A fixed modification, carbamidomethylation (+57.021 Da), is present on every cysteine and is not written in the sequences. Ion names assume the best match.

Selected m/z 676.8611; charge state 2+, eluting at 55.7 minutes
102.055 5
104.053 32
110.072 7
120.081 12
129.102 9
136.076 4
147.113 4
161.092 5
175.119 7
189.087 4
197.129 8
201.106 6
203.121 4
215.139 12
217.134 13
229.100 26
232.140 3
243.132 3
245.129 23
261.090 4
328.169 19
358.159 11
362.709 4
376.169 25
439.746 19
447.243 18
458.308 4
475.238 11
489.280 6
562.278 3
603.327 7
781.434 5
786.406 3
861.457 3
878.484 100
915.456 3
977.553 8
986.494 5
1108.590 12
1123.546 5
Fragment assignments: 102.055 = imm(E) | 104.053 = imm(M) | 110.072 = imm(H) | 120.081 = imm(F) | 175.119 = y1 | 197.129 = internal-VP | 201.106 = internal-PM-28 | 215.139 = internal-EI-28 | 217.134 = a2 | 229.100 = internal-PM | 232.140 = y2 | 243.132 = internal-EI | 245.129 = b2 | 328.169 = internal-PMV | 358.159 = b3-18 | 362.709 = y6^2 | 376.169 = b3 | 439.746 = y8^2 | 447.243 = a4 | 458.308 = y4 | 475.238 = b4 | 489.280 = y9^2 | 603.327 = y11^2 | 781.434 = y7 | 861.457 = y8-17 | 878.484 = y8 | 977.553 = y9 | 1108.590 = y10
Match: FPMVPGHEIIGR [0.99]
Modified residues: none; Theoretical neutral mass: 1351.7071 Da; Matched intensity: 89%; Source protein: Oxidoreductase, zinc-binding dehydrogenase family (MXAN_7323, Q1CVY7); Protein's organism: Myxococcus xanthus; Observed mass: 1351.708 Da

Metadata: Source species: Myxococcus xanthus DK 1622. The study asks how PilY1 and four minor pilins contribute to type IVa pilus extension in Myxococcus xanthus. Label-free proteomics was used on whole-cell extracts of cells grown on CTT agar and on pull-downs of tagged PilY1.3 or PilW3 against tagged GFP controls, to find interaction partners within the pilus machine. Experimental condition: strain: DK1622 derivative. Proteins were digested with trypsin. These spectra were measured on Q Exactive.